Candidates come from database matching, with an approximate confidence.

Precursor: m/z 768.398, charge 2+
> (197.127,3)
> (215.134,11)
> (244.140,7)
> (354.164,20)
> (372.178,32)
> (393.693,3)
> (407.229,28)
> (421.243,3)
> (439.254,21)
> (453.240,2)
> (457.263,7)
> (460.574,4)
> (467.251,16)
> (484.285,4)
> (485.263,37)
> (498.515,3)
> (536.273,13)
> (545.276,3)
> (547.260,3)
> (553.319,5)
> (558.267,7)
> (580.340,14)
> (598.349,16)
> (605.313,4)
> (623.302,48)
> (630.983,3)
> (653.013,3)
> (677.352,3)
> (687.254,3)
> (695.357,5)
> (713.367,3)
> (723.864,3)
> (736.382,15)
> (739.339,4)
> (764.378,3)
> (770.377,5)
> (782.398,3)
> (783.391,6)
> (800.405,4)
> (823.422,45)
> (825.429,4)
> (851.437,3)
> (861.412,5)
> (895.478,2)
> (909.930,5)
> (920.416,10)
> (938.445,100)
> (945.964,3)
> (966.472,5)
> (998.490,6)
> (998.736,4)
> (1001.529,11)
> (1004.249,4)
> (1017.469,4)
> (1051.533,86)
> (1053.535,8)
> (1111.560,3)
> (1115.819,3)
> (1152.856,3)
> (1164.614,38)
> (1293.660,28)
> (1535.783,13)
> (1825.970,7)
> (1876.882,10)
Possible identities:
1. EIEILDSLSEPYK (confident, 99%)
Monoisotopic mass: 1534.7767 Da
Intensity explained: 73%
Backbone bonds with an ion: 9 of 12
Protein's organism: Flavobacterium johnsoniae
Order not fixed by the main ion series: E1-I2, P11-K13
Peak identities: b(3)-H2O 354.164 | b(3) 372.178 | y(3) 407.229 | a(4) 457.263 | b(4)-H2O 467.251 | b(4) 485.263 | y(4) 536.273 | b(5)-H2O 580.340 | b(5) 598.349 | y(5) 623.302 | b(6)-H2O 695.357 | b(6) 713.367 | y(6) 736.382 | b(7)-H2O 782.398 | b(7) 800.405 | y(7) 823.422 | b(8)-H2O 895.478 | y(8) 938.445 | y(9) 1051.533 | b(10)-H2O 1111.560 | y(10) 1164.614 | y(11) 1293.660 | precursor 1535.783

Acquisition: Organism(s): Flavobacterium johnsoniae. The proteins had been digested by trypsin. Spectrometer: timsTOF Pro.